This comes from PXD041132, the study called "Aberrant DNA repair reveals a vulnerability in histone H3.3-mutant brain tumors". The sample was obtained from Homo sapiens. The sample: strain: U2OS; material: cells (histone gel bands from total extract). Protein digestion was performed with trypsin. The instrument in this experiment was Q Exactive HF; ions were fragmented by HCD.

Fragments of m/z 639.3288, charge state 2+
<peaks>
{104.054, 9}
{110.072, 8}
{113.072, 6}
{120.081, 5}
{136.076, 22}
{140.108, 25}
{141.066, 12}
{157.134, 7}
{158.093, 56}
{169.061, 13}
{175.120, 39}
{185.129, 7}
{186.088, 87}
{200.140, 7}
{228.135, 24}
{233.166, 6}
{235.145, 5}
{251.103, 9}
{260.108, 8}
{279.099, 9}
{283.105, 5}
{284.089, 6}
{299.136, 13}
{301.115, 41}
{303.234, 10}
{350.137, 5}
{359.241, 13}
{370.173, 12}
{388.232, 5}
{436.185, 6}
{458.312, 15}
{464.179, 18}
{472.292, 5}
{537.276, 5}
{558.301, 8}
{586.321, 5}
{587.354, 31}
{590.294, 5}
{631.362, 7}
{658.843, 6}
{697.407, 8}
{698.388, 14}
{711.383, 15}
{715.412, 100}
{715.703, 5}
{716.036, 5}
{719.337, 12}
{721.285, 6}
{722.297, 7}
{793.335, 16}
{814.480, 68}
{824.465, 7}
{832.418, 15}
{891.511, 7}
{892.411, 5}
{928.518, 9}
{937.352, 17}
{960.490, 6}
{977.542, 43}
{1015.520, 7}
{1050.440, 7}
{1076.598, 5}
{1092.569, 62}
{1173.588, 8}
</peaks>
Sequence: NADYVQEVK[Propionyl]R
Confidence: 90%
Formula: C55H88N16O19
Precursor mass error: +1.5 ppm
Share of listed intensity explained: 67%
Organism: Homo sapiens
Stretches of unproven order: N1-A2
Fragment ions:
ion	m/z
y1	175.120
y2	359.241
y3	458.312
y4	587.354
y5	715.412
y6	814.480
y7	977.542
y8	1092.569
b2	186.088
b3	301.115
b4	464.179
y5-H2O	697.407
y5-NH3	698.388
b2-NH3	169.061
b3-H2O	283.105
b3-NH3	284.089
a2	158.093
a4	436.185
int VQ-CO	200.140
int VQ	228.135
int DY-CO	251.103
int DY	279.099
int ADY	350.137
imm. Y	136.076